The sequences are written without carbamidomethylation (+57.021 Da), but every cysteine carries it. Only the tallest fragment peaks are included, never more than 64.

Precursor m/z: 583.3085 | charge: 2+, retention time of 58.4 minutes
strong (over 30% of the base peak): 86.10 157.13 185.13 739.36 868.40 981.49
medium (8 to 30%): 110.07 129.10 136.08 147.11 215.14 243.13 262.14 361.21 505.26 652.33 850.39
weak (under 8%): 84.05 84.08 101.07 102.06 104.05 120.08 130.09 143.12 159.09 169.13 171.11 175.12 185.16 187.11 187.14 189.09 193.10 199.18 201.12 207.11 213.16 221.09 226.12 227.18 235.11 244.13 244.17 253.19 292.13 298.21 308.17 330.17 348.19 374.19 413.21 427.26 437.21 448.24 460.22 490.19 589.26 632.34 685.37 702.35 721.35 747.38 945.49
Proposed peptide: AIIESFGSVDK
Estimated confidence: high, 99%
Elemental formula: C52H84N12O18; Error: -0.2 ppm; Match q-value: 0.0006
Peaks accounted for:
imm. L/I 86.10
a2 157.13
b2 185.13
y7 739.36
y9 981.49
y8 868.40
y2 262.14
IE internal 243.13
IE-CO internal 215.14
y5 505.26
y8-H2O 850.39
y6 652.33
y1-H2O 129.10
y1 147.11
y3 361.21
imm. F 120.08
b3 298.21
imm. K-NH3 84.08
II-CO internal 199.18
y4 448.24
SFG internal 292.13
imm. E-H2O 84.05
y1-NH3 130.09
y7-H2O 721.35
y2-H2O 244.13
IES internal 330.17
imm. E 102.06
II internal 227.18
b4 427.26
SF internal 235.11
SV internal 187.11
SF-CO internal 207.11

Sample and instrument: In terms of species, the sample is from Methylocystis hydrogenophila. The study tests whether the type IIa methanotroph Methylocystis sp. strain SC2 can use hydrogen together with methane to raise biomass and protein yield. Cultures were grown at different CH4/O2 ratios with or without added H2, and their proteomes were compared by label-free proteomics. Experimental condition: strain: SC2; material: cells. Proteins were subjected to digestion with trypsin. Source instrument: Q Exactive.